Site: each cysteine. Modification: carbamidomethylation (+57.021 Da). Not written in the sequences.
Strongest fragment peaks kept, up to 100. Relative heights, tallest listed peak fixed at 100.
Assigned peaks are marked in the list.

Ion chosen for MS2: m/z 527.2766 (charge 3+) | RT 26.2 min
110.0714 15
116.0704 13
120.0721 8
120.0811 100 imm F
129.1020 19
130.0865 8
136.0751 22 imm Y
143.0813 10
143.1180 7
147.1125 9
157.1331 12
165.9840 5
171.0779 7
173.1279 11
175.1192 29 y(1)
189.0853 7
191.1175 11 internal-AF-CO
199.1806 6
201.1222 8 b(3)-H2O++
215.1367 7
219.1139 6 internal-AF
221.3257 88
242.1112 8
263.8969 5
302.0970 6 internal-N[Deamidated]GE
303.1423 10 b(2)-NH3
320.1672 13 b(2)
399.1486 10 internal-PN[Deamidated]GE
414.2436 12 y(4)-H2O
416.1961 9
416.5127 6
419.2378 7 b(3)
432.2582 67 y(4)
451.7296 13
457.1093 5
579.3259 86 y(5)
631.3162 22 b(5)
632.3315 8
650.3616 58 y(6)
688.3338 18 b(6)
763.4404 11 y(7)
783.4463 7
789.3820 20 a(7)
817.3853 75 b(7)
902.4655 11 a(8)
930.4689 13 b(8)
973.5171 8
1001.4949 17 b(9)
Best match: YRVPN[Deamidated]GELAFGTVR (good, 90%)
Formula: C71H110N20O21; Theoretical neutral mass: 1578.8154 Da; Error: -4.7 ppm; Bond coverage: 9 of 13; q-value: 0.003; Measured neutral mass: 1578.808 Da; Order taken from the database: Y1-R2, P4-N5, G11-V13

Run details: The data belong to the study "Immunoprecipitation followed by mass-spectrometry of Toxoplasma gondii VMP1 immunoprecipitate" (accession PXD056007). Sampled organism(s): Toxoplasma gondii RH. Recorded for this sample: strain: RH TIR1; material: tachyzoites grown in human foreskin fibroblasts; genotype: VMP1 auxin-inducible degron, HA-tagged; treatment: no auxin (IAA); time: 48 h post-infection; extract: anti-HA immunoprecipitate. The protease here was trypsin. Spectra were acquired by HCD fragmentation; the instrument was Q Exactive HF.